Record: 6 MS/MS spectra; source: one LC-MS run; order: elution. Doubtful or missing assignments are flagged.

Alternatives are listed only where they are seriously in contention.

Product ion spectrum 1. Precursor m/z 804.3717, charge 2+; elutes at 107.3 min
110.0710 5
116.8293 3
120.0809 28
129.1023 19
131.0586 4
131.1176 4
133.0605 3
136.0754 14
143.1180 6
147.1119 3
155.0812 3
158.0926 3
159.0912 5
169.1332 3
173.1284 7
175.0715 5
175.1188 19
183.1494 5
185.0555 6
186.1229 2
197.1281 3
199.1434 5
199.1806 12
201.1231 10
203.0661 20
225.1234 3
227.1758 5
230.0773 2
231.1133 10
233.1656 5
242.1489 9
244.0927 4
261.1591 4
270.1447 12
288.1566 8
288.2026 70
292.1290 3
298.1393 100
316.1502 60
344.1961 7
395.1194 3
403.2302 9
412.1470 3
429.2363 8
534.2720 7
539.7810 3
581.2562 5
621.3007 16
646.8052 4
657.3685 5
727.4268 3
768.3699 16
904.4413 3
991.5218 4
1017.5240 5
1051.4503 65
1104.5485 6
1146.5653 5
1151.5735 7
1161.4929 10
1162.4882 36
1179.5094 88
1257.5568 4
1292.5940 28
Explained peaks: no assignments
Likeliest peptide: unknown

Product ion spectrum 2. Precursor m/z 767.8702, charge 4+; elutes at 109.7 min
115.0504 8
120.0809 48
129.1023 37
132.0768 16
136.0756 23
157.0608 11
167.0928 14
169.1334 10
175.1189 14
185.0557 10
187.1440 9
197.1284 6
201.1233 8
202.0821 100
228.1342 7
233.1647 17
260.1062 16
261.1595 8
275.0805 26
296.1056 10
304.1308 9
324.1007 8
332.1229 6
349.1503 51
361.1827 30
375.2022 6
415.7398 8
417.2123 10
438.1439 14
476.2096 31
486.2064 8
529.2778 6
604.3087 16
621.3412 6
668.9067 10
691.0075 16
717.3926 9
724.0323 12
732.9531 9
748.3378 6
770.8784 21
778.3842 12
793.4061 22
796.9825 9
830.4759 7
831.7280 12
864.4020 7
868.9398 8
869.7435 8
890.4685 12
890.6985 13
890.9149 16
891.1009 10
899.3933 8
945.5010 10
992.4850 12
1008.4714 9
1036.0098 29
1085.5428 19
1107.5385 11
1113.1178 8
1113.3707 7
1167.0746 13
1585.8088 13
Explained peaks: no assignments
Likeliest peptide: none found

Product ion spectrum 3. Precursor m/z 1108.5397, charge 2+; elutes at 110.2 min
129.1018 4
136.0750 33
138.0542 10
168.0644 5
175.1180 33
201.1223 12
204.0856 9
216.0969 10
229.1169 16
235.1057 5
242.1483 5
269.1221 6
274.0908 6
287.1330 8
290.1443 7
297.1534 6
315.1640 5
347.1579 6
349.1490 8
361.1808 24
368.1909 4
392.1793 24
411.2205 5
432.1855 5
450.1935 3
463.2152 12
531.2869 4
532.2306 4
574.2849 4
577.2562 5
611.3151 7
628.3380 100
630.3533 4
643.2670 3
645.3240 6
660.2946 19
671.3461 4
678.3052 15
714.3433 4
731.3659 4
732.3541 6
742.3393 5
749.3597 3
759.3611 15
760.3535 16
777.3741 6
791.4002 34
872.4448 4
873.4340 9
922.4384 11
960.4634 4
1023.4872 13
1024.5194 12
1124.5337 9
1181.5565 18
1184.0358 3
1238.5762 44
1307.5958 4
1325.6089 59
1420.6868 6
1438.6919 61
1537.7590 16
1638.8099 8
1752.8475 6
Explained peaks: no assignments
Likeliest peptide: no peptide assigned

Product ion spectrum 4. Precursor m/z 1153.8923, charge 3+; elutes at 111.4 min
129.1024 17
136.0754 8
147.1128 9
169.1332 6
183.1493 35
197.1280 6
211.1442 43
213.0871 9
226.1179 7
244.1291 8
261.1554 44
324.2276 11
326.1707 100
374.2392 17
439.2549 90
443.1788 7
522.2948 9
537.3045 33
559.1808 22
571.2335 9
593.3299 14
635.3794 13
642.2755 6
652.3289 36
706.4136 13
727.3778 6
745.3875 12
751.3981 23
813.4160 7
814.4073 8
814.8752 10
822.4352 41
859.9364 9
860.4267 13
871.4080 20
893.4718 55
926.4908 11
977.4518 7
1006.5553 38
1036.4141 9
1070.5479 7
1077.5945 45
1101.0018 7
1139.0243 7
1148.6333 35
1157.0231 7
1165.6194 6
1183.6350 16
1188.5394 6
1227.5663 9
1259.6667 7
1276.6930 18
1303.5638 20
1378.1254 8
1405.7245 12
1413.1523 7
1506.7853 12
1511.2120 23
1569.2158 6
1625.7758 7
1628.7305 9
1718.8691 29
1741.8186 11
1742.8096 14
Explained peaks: no assignments
Likeliest peptide: unidentified

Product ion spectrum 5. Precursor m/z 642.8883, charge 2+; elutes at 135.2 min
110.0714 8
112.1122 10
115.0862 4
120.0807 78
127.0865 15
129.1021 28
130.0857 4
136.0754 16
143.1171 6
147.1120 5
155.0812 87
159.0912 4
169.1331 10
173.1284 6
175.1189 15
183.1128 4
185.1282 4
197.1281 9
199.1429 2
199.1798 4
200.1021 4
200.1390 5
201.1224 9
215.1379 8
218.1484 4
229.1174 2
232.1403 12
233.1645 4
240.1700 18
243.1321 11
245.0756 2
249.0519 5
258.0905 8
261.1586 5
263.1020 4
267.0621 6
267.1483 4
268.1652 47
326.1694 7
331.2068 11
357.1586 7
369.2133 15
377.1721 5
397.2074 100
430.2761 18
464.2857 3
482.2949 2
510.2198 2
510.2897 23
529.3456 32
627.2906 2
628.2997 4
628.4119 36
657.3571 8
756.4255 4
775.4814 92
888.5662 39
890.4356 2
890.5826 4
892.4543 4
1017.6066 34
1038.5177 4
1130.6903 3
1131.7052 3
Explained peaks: no assignments
Likeliest peptide: no reliable match

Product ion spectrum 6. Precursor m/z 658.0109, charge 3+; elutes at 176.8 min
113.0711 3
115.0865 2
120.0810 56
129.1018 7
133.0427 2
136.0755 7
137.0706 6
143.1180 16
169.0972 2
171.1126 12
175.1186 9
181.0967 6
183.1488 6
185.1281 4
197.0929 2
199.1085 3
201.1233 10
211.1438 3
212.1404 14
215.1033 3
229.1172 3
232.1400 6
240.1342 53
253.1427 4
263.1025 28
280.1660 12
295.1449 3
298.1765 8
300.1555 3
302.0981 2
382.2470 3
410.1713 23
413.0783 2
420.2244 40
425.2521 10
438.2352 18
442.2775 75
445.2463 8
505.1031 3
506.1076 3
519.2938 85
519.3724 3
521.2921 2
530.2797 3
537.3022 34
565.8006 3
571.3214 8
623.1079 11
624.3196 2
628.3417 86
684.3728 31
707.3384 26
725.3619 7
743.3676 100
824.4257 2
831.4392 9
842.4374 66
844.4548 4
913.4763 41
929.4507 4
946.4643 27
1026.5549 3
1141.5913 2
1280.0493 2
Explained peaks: no assignments
Likeliest peptide: no reliable match

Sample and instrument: The biological source of the sample is Homo sapiens. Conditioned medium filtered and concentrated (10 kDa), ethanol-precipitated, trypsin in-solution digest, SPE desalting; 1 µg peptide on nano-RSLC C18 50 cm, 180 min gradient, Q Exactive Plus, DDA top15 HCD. Experimental condition: strain: LN308 glioblastoma cell line; material: conditioned medium (secretome); medium: serum-free DMEM; extract: ethanol-precipitated proteins, tryptic digest. Proteins were digested with trypsin. Dissociation method: HCD.